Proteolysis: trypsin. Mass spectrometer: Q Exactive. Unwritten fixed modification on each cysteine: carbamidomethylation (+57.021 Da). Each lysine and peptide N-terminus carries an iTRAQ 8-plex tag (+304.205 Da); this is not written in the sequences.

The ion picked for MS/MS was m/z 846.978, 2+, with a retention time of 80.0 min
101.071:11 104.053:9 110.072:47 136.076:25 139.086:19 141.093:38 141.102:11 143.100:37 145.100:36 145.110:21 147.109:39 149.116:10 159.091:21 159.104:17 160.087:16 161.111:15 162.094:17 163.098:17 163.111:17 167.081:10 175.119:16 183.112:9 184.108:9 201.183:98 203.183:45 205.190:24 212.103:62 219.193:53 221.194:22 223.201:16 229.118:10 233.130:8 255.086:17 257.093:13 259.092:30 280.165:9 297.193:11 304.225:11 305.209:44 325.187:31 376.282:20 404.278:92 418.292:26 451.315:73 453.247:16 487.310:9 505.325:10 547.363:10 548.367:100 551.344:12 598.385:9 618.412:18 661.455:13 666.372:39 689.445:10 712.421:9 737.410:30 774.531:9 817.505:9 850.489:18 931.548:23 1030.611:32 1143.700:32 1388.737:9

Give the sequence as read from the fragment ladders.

The precursor is at m/z 846.978, its charge is 2+, and its neutral mass is 1691.941 Da.

The y ions, taken from the C-terminus, build up from water plus a proton (19.018):
y1 451.315: +432.297 = K(+304.21)
y2 598.385: +147.070 = F
y3 712.421: +114.036 = N
Subtracting the last y ion from MH+: 980.53 = residues left unassigned

b ions: N-terminus first, starting mass one proton (1.007):
b1 404.278: +403.271 = V with the terminal +304.21
b2 551.344: +147.066 = F
b3 666.372: +115.028 = D
b4 737.410: +71.038 = A
b5 850.489: +113.079 = L/I

Across the two ladders, b 850.489 to the complement of y 712.421: 131.05 = M

Result: VFDAIMNFK, 1691.953 Da (calculated). Note that the steps do not separate L from I.

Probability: 99%
Interpreted peaks: M immonium at 104.05 | cleaved tag at 305.21 | a1 at 376.28 | b1 at 404.28 | y1 at 451.32 | b2 at 551.34 | y2 at 598.39 | b3 at 666.37 | y3 at 712.42 | b4 at 737.41 | b5 at 850.49